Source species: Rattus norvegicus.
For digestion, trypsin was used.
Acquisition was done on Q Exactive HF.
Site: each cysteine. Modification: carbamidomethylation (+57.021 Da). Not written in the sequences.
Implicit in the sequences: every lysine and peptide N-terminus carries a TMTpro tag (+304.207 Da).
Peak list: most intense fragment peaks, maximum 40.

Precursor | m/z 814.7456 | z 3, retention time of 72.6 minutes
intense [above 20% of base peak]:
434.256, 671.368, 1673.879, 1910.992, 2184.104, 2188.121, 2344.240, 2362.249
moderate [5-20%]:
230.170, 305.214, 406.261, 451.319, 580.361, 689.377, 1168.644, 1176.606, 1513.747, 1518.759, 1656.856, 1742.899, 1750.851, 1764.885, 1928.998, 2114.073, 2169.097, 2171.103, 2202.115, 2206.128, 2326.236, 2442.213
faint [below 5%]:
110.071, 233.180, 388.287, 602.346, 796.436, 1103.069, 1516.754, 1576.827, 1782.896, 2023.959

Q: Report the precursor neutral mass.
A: 2441.215 Da; that is (m/z − 1.00728) times 3.

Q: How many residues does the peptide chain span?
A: The peptide has 16 residues.

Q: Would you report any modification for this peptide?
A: Yes, it carries phosphorylation on S4.

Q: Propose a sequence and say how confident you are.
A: EPAS(ph)PPFRPGPETDEK
Estimated confidence: firm, 99%

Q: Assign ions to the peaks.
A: 1673.879: y12; 434.256: b1; 671.368: b4-H3PO4; 1910.992: y15-H3PO4; 2442.213: p; 1176.606: y8; 580.361: y2; 305.214: tag ion; 1656.856: y12-NH3; 451.319: y1; 406.261: a1; 1742.899: y13-H3PO4; 1764.885: b14-H3PO4; 1168.644: b8-H3PO4; 602.346: b3; 1576.827: y11; 796.436: y4